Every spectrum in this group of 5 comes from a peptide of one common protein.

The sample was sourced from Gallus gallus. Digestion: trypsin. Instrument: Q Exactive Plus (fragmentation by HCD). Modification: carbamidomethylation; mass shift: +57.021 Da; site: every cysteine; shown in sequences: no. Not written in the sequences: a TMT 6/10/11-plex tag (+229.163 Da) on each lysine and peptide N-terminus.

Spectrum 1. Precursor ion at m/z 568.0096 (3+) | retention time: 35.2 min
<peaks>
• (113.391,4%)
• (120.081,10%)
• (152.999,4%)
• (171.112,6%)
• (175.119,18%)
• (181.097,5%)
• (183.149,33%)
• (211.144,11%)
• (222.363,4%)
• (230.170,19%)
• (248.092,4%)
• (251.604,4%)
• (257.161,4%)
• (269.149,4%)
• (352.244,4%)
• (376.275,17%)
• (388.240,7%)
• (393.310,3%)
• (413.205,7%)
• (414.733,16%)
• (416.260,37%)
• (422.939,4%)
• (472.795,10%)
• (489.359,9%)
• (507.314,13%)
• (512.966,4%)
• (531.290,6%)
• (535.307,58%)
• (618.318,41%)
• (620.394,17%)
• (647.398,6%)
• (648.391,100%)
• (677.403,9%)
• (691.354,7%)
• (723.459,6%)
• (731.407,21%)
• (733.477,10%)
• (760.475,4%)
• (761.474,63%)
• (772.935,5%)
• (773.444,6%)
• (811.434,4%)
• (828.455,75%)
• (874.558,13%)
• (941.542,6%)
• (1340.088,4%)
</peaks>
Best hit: TGFLLLPLSDAAVR (prob. 0.99)
Fragment assignments:
<peaks>
• (113.391,4%) ?
• (120.081,10%) immonium F
• (152.999,4%) ?
• (171.112,6%) AV internal
• (175.119,18%) y1
• (181.097,5%) ?
• (183.149,33%) LP-CO internal
• (211.144,11%) LP internal
• (222.363,4%) ?
• (230.170,19%) whole tag
• (248.092,4%) ?
• (251.604,4%) ?
• (257.161,4%) y2-NH3
• (269.149,4%) ?
• (352.244,4%) ?
• (376.275,17%) ?
• (388.240,7%) b2
• (393.310,3%) ?
• (413.205,7%) PLSD internal
• (414.733,16%) y8(2+)
• (416.260,37%) y4
• (422.939,4%) ?
• (472.795,10%) ?
• (489.359,9%) ?
• (507.314,13%) a3
• (512.966,4%) ?
• (531.290,6%) y5
• (535.307,58%) b3
• (618.318,41%) y6
• (620.394,17%) a4
• (647.398,6%) ?
• (648.391,100%) b4
• (677.403,9%) y13-H2O(2+)
• (691.354,7%) ?
• (723.459,6%) ?
• (731.407,21%) y7
• (733.477,10%) a5
• (760.475,4%) ?
• (761.474,63%) b5
• (772.935,5%) ?
• (773.444,6%) ?
• (811.434,4%) y8-NH3
• (828.455,75%) y8
• (874.558,13%) b6
• (941.542,6%) y9
• (1340.088,4%) ?
</peaks>

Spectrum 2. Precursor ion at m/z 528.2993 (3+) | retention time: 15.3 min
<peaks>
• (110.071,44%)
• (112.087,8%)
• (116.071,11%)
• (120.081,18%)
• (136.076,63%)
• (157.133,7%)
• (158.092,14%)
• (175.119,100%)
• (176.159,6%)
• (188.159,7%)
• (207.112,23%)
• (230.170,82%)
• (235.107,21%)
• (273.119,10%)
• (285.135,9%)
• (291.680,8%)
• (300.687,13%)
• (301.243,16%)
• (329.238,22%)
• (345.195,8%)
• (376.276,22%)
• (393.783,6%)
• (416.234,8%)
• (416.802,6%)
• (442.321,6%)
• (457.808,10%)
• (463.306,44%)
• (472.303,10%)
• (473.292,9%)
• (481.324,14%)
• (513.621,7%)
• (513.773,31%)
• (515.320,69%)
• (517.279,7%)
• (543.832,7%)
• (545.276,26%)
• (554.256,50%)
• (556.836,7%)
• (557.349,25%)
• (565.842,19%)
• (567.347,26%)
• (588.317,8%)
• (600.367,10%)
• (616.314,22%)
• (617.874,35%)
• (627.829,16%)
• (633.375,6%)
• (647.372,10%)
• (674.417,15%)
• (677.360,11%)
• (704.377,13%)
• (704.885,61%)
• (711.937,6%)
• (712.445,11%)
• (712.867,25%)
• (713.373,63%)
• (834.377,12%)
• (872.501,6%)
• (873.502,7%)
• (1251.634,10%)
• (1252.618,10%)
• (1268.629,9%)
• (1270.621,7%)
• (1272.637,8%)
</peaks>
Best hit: VIDKDTYDR (prob. 0.99)
Fragment assignments:
<peaks>
• (110.071,44%) ?
• (112.087,8%) immonium R-NH3
• (116.071,11%) ?
• (120.081,18%) ?
• (136.076,63%) immonium Y
• (157.133,7%) ?
• (158.092,14%) y1-NH3
• (175.119,100%) y1
• (176.159,6%) ?
• (188.159,7%) ?
• (207.112,23%) ?
• (230.170,82%) whole tag
• (235.107,21%) ?
• (273.119,10%) y2-NH3
• (285.135,9%) ?
• (291.680,8%) ?
• (300.687,13%) ?
• (301.243,16%) a1
• (329.238,22%) b1
• (345.195,8%) ?
• (376.276,22%) ?
• (393.783,6%) ?
• (416.234,8%) ?
• (416.802,6%) ?
• (442.321,6%) b2
• (457.808,10%) b4(2+)
• (463.306,44%) ?
• (472.303,10%) ?
• (473.292,9%) DK internal
• (481.324,14%) ?
• (513.621,7%) ?
• (513.773,31%) y6(2+)
• (515.320,69%) b5(2+)
• (517.279,7%) ?
• (543.832,7%) ?
• (545.276,26%) ?
• (554.256,50%) y4
• (556.836,7%) b6-H2O(2+)
• (557.349,25%) b3
• (565.842,19%) b6(2+)
• (567.347,26%) ?
• (588.317,8%) DKD internal
• (600.367,10%) ?
• (616.314,22%) ?
• (617.874,35%) ?
• (627.829,16%) y8(2+)
• (633.375,6%) ?
• (647.372,10%) b7(2+)
• (674.417,15%) ?
• (677.360,11%) ?
• (704.377,13%) ?
• (704.885,61%) b8(2+)
• (711.937,6%) ?
• (712.445,11%) ?
• (712.867,25%) ?
• (713.373,63%) ?
• (834.377,12%) ?
• (872.501,6%) ?
• (873.502,7%) ?
• (1251.634,10%) ?
• (1252.618,10%) ?
• (1268.629,9%) ?
• (1270.621,7%) ?
• (1272.637,8%) ?
</peaks>

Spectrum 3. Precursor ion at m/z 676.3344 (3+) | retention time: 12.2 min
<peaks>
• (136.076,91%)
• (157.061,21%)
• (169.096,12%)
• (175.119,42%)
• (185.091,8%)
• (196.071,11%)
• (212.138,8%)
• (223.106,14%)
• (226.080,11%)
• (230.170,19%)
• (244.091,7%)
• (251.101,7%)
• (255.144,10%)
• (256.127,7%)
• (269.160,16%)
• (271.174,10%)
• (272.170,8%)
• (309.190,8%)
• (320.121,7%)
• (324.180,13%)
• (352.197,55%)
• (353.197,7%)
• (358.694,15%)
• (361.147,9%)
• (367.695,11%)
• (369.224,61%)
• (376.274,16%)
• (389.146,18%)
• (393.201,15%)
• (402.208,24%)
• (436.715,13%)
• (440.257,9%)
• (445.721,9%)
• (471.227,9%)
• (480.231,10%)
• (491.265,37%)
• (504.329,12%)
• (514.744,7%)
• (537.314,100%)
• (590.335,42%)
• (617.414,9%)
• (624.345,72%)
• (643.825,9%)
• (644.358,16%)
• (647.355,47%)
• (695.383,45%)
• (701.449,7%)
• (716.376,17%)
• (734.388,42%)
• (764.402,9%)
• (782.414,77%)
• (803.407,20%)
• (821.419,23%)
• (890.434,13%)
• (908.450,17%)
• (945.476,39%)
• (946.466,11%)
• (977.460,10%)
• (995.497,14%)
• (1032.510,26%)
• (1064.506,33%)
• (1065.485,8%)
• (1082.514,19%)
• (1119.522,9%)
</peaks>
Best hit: SSSVGSSSSSYSASPAPPR (prob. 0.99)
Fragment assignments:
<peaks>
• (136.076,91%) immonium Y
• (157.061,21%) ?
• (169.096,12%) PA internal
• (175.119,42%) y1
• (185.091,8%) SP internal
• (196.071,11%) ?
• (212.138,8%) ?
• (223.106,14%) SY-CO internal
• (226.080,11%) ?
• (230.170,19%) whole tag
• (244.091,7%) ?
• (251.101,7%) SY internal
• (255.144,10%) y2-NH3
• (256.127,7%) ASP internal
• (269.160,16%) y5(2+)
• (271.174,10%) ?
• (272.170,8%) y2
• (309.190,8%) ?
• (320.121,7%) ?
• (324.180,13%) ?
• (352.197,55%) y3-NH3
• (353.197,7%) ?
• (358.694,15%) ?
• (361.147,9%) ?
• (367.695,11%) ?
• (369.224,61%) y3
• (376.274,16%) ?
• (389.146,18%) ?
• (393.201,15%) ?
• (402.208,24%) ?
• (436.715,13%) ?
• (440.257,9%) y4
• (445.721,9%) ?
• (471.227,9%) ?
• (480.231,10%) ?
• (491.265,37%) b3
• (504.329,12%) ?
• (514.744,7%) ?
• (537.314,100%) y5
• (590.335,42%) b4
• (617.414,9%) ?
• (624.345,72%) y6
• (643.825,9%) ?
• (644.358,16%) ?
• (647.355,47%) b5
• (695.383,45%) y7
• (701.449,7%) ?
• (716.376,17%) b6-H2O
• (734.388,42%) b6
• (764.402,9%) y8-H2O
• (782.414,77%) y8
• (803.407,20%) b7-H2O
• (821.419,23%) b7
• (890.434,13%) b8-H2O
• (908.450,17%) b8
• (945.476,39%) y9
• (946.466,11%) ?
• (977.460,10%) ?
• (995.497,14%) ?
• (1032.510,26%) y10
• (1064.506,33%) b10-H2O
• (1065.485,8%) ?
• (1082.514,19%) b10
• (1119.522,9%) ?
</peaks>

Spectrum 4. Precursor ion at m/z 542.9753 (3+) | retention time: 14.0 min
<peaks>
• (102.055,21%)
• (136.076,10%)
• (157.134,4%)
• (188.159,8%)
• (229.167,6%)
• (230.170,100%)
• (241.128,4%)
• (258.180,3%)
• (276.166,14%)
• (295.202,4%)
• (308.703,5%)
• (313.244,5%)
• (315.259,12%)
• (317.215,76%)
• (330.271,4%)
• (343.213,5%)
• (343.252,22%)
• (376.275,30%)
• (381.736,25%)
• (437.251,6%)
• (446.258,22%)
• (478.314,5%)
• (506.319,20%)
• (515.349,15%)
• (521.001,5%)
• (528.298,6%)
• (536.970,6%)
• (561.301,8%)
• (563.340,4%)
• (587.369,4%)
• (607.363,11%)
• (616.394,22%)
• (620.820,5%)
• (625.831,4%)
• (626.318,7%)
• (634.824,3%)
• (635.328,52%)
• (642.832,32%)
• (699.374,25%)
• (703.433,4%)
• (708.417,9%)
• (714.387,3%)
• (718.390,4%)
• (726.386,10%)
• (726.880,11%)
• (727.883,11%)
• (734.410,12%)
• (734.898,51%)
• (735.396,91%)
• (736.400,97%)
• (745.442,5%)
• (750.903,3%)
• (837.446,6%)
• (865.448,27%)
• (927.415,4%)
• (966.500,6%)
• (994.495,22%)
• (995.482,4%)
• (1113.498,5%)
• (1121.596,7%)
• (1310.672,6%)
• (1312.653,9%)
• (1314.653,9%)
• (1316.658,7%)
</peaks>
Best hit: LYTEEETRK (prob. 0.99)
Fragment assignments:
<peaks>
• (102.055,21%) immonium E
• (136.076,10%) immonium Y
• (157.134,4%) ?
• (188.159,8%) ?
• (229.167,6%) ?
• (230.170,100%) whole tag
• (241.128,4%) ?
• (258.180,3%) y2-NH3(2+)
• (276.166,14%) ?
• (295.202,4%) ?
• (308.703,5%) y3-NH3(2+)
• (313.244,5%) ?
• (315.259,12%) a1
• (317.215,76%) y3(2+)
• (330.271,4%) ?
• (343.213,5%) ?
• (343.252,22%) b1
• (376.275,30%) y1
• (381.736,25%) y4(2+)
• (437.251,6%) y5-H2O(2+)
• (446.258,22%) y5(2+)
• (478.314,5%) ?
• (506.319,20%) b2
• (515.349,15%) y2-NH3
• (521.001,5%) ?
• (528.298,6%) ?
• (536.970,6%) p-H2O(3+)
• (561.301,8%) y7(2+)
• (563.340,4%) ?
• (587.369,4%) ?
• (607.363,11%) b3
• (616.394,22%) y3-NH3
• (620.820,5%) ?
• (625.831,4%) ?
• (626.318,7%) b8(2+)
• (634.824,3%) ?
• (635.328,52%) ?
• (642.832,32%) y8(2+)
• (699.374,25%) ?
• (703.433,4%) ?
• (708.417,9%) ?
• (714.387,3%) ?
• (718.390,4%) b4-H2O
• (726.386,10%) ?
• (726.880,11%) ?
• (727.883,11%) ?
• (734.410,12%) ?
• (734.898,51%) ?
• (735.396,91%) ?
• (736.400,97%) b4
• (745.442,5%) y4-NH3
• (750.903,3%) ?
• (837.446,6%) ?
• (865.448,27%) b5
• (927.415,4%) ?
• (966.500,6%) a6
• (994.495,22%) b6
• (995.482,4%) ?
• (1113.498,5%) ?
• (1121.596,7%) y7
• (1310.672,6%) ?
• (1312.653,9%) ?
• (1314.653,9%) ?
• (1316.658,7%) ?
</peaks>

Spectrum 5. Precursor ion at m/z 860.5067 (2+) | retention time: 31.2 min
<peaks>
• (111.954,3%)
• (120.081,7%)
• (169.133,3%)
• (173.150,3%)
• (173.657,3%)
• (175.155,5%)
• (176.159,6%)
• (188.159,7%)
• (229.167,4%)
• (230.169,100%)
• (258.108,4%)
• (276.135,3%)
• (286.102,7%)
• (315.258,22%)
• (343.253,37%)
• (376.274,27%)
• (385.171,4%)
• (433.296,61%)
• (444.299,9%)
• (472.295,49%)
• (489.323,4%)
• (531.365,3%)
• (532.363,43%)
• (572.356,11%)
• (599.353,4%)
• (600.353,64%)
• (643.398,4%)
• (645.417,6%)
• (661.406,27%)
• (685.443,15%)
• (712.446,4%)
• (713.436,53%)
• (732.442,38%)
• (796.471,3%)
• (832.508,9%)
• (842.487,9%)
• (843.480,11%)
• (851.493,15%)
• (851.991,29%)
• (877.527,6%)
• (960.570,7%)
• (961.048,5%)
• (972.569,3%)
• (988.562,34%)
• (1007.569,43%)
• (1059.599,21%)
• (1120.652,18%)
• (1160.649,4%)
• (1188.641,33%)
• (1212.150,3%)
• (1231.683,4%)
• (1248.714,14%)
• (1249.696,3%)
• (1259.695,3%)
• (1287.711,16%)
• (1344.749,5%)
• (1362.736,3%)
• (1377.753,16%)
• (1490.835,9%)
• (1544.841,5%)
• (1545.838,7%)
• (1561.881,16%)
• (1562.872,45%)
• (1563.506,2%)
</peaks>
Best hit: LEQLFQAEVGK (prob. 0.99)
Fragment assignments:
<peaks>
• (111.954,3%) ?
• (120.081,7%) immonium F
• (169.133,3%) ?
• (173.150,3%) ?
• (173.657,3%) ?
• (175.155,5%) ?
• (176.159,6%) ?
• (188.159,7%) ?
• (229.167,4%) ?
• (230.169,100%) whole tag
• (258.108,4%) EQ internal
• (276.135,3%) FQ internal
• (286.102,7%) ?
• (315.258,22%) a1
• (343.253,37%) b1
• (376.274,27%) y1
• (385.171,4%) ?
• (433.296,61%) y2
• (444.299,9%) a2
• (472.295,49%) b2
• (489.323,4%) ?
• (531.365,3%) ?
• (532.363,43%) y3
• (572.356,11%) a3
• (599.353,4%) ?
• (600.353,64%) b3
• (643.398,4%) y4-H2O
• (645.417,6%) ?
• (661.406,27%) y4
• (685.443,15%) a4
• (712.446,4%) ?
• (713.436,53%) b4
• (732.442,38%) y5
• (796.471,3%) ?
• (832.508,9%) ?
• (842.487,9%) b5-H2O
• (843.480,11%) b5-NH3
• (851.493,15%) p-H2O(2+)
• (851.991,29%) p-NH3(2+)
• (877.527,6%) ?
• (960.570,7%) a6
• (961.048,5%) ?
• (972.569,3%) ?
• (988.562,34%) b6
• (1007.569,43%) y7
• (1059.599,21%) b7
• (1120.652,18%) y8
• (1160.649,4%) a8
• (1188.641,33%) b8
• (1212.150,3%) ?
• (1231.683,4%) y9-NH3
• (1248.714,14%) y9
• (1249.696,3%) ?
• (1259.695,3%) ?
• (1287.711,16%) b9
• (1344.749,5%) ?
• (1362.736,3%) ?
• (1377.753,16%) y10
• (1490.835,9%) ?
• (1544.841,5%) ?
• (1545.838,7%) ?
• (1561.881,16%) ?
• (1562.872,45%) ?
• (1563.506,2%) ?
</peaks>

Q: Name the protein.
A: Desmoplakin spectrin-like domain-containing protein (LOC107050955, A0A8V0Y0I0).